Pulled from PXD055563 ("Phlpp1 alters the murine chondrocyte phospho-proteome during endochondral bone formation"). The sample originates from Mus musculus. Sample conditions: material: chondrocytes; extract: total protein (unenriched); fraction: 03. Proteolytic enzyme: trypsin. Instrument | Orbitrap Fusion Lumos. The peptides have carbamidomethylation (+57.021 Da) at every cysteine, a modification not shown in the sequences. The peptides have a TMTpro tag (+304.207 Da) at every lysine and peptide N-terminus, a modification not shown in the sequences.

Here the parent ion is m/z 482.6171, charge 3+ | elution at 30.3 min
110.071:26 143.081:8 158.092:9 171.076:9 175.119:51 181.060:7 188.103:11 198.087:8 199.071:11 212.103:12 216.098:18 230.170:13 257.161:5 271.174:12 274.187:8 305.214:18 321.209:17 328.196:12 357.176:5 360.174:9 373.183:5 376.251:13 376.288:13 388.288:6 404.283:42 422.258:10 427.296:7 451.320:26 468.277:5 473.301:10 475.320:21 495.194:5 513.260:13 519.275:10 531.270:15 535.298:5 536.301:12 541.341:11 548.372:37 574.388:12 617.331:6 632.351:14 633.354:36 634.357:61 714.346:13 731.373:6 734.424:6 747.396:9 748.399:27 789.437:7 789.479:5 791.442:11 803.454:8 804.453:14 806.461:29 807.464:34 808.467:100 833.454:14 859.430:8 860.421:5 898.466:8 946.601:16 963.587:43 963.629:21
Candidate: VHNQDPK
Est. probability: 95%
Modifications: only the fixed ones | Precursor error: +0.8 ppm | Share of listed intensity explained: 20% | Observed mass: 1444.829 Da
Fragment matches:
- 451.32: y1
- 548.37: y2
- 404.28: b1
- 541.34: b2
- 271.17: b2^2+
- 328.20: b3^2+
- 898.47: b5
- 376.29: a1
- 110.07: H immonium
- 305.21: intact tag